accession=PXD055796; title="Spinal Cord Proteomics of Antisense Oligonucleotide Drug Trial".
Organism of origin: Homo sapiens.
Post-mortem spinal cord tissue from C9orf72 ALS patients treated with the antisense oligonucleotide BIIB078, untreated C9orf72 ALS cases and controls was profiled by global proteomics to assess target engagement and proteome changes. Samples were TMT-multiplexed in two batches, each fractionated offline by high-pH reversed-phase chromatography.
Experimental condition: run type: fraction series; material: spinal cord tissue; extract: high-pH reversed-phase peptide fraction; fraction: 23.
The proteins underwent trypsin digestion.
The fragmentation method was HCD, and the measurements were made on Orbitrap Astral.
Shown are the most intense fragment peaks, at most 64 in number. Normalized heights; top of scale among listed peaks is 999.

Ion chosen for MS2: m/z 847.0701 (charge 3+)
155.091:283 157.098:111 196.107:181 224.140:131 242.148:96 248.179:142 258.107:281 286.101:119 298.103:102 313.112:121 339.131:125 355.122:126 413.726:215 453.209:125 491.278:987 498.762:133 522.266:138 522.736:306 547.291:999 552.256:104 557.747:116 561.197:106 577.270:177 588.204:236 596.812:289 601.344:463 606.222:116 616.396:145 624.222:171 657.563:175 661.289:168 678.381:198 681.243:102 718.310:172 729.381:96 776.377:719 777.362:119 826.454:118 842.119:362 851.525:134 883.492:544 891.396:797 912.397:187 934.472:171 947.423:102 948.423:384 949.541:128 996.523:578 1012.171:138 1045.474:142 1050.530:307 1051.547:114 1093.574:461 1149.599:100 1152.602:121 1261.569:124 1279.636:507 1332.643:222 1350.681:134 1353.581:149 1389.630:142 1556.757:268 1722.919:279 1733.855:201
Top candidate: [TMTpro]-GEP[Oxidation]GDDGPSGAEGPP[Oxidation]GPQGLAGQR
Confidence: moderate, 70%
Peak annotations:
155.091 283 n/a
157.098 111 n/a
196.107 181 n/a
224.140 131 n/a
242.148 96 internal-GLA
248.179 142 n/a
258.107 281 internal-GAE
286.101 119 internal-P[Oxidation]GD
298.103 102 n/a
313.112 121 n/a
339.131 125 n/a
355.122 126 n/a
413.726 215 y8²⁺
453.209 125 internal-P[Oxidation]GPQG
491.278 987 b2
498.762 133 y10²⁺
522.266 138 n/a
522.736 306 n/a
547.291 999 y11²⁺
552.256 104 n/a
557.747 116 n/a
561.197 106 n/a
577.270 177 n/a
588.204 236 n/a
596.812 289 n/a
601.344 463 y6
606.222 116 n/a
616.396 145 n/a
624.222 171 n/a
657.563 175 n/a
661.289 168 n/a
678.381 198 n/a
681.243 102 n/a
718.310 172 n/a
729.381 96 n/a
776.377 719 b5
777.362 119 n/a
826.454 118 y8
842.119 362 n/a
851.525 134 n/a
883.492 544 y9
891.396 797 b6
912.397 187 n/a
934.472 171 n/a
947.423 102 n/a
948.423 384 b7
949.541 128 n/a
996.523 578 y10
1012.171 138 n/a
1045.474 142 b8
1050.530 307 n/a
1051.547 114 n/a
1093.574 461 y11
1149.599 100 n/a
1152.602 121 n/a
1261.569 124 n/a
1279.636 507 y13
1332.643 222 y14-H2O
1350.681 134 y14
1353.581 149 n/a
1389.630 142 b12
1556.757 268 n/a
1722.919 279 n/a
1733.855 201 n/a